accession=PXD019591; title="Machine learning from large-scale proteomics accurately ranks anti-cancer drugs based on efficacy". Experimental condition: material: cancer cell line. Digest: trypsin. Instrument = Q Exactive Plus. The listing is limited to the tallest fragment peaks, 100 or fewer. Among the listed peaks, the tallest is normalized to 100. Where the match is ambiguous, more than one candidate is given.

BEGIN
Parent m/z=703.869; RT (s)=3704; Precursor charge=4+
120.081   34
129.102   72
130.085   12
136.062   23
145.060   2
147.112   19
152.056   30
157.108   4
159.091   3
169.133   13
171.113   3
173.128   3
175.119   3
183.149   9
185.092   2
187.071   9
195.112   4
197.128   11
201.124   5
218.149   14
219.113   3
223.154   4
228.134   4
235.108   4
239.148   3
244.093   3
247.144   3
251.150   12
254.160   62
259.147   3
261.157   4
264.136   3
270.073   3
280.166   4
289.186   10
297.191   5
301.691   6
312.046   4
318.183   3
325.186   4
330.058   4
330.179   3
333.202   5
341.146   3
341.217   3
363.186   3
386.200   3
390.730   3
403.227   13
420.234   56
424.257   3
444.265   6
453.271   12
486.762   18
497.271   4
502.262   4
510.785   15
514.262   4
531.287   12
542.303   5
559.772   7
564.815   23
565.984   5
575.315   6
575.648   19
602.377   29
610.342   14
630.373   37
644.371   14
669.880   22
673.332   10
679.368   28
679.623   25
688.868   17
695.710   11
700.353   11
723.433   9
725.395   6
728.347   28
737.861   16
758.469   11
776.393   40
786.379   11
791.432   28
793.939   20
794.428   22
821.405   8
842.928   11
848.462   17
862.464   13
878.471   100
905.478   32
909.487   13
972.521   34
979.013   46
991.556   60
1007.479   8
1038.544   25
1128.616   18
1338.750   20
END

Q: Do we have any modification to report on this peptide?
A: Yes, the following: phosphorylation on S4.

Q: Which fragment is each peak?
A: 120.08: imm(F), 129.10: y1-H2O, 130.09: y1-NH3, 147.11: y1, 195.11: int PP, 201.12: y2-NH3, 218.15: y2, 223.15: int LH-CO, 228.13: int LN, 235.11: int SF, 244.09: int NE, 251.15: int LH, 254.16: b2, 259.15: b5-H3PO4^2+, 289.19: y3, 333.20: b3-H2O, 341.15: int NEP, 386.20: y4-NH3, 403.23: y4, 420.23: b4-H3PO4, 453.27: b8-H3PO4^2+, 502.26: b8^2+, 510.79: b9-H3PO4^2+, 514.26: y5-NH3, 531.29: y5, 559.77: b9^2+, 564.82: y10^2+, 630.37: b6-H3PO4, 644.37: y6, 669.88: y12^2+, 673.33: b11^2+, 679.37: prec-H3PO4^4+, 679.62: prec-H3PO4^4+ isotope, 688.87: b12-H3PO4^2+, 695.71: y18^3+, 700.35: a6, 725.40: y13-H2O^2+, 728.35: b6, 737.86: b12^2+, 758.47: b7-H3PO4, 786.38: b13^2+, 791.43: y7, 793.94: b14-H3PO4^2+, 842.93: b14^2+, 862.46: b15-H3PO4^2+, 878.47: y8, 905.48: y16^2+, 979.01: y17^2+, 991.56: y9, 1128.62: y10, 1338.75: y12

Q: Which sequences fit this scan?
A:
1. RPPS(ph)PIKFDLNEPLHLSFLQNAAK, 99%

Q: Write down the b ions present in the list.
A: b2, b6, b8, b9, b11, b12, b13 and b14.

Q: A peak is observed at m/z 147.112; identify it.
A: The peak at m/z 147.112 is the ion y1, which here means the last residue (K), charge 1+.

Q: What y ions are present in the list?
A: y1, y2, y3, y4, y5, y6, y7, y8, y9, y10, y12, y16, y17 and y18.

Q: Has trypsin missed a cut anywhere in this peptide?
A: 1 (after K7).